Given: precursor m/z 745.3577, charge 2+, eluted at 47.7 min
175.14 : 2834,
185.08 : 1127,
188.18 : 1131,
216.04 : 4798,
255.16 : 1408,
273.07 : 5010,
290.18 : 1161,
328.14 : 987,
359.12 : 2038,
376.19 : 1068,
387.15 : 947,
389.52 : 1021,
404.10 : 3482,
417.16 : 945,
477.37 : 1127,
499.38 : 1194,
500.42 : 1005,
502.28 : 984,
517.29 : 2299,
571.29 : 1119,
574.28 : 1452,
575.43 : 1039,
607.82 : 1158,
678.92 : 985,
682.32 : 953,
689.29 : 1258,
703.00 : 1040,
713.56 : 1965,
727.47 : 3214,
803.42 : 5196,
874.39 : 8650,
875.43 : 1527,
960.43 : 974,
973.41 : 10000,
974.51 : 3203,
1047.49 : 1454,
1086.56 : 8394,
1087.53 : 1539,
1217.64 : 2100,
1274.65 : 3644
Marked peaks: y1 +R = 175.14, y2 +D = 290.18, y5 +ANV = 574.28, y6 +D = 689.29, y7 +N = 803.42, y8 +A = 874.39, y9 +V = 973.41, y10 +I = 1086.56, y11 +M = 1217.64, y12 +G = 1274.65, b2 +NT = 216.04, b3 +G = 273.07, b4 +M = 404.10, b5 +I = 517.29, b3-H2O = 255.16, b4-NH3 = 387.15, b5-H2O = 499.38, a2 = 188.18, a4 = 376.19, y8 iso1 = 875.43, y9 iso1 = 974.51, y10 iso1 = 1087.53
Rank 1: NTGMIVANDANVDR
Reliability: 99%
Could also be: nothing close
Calculated mass: 1488.6991 Da; Error: +1.2 ppm; Species: Danio rerio

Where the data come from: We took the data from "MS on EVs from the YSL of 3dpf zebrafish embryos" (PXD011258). Sampled organism(s): Danio rerio. Conditions of this sample: material: extracellular vesicles. The enzyme used for digestion was trypsin. Peptides were fragmented with HCD and the spectra were recorded on LTQ Orbitrap. Fragment masses are of low resolution, good to about 0.5 m/z.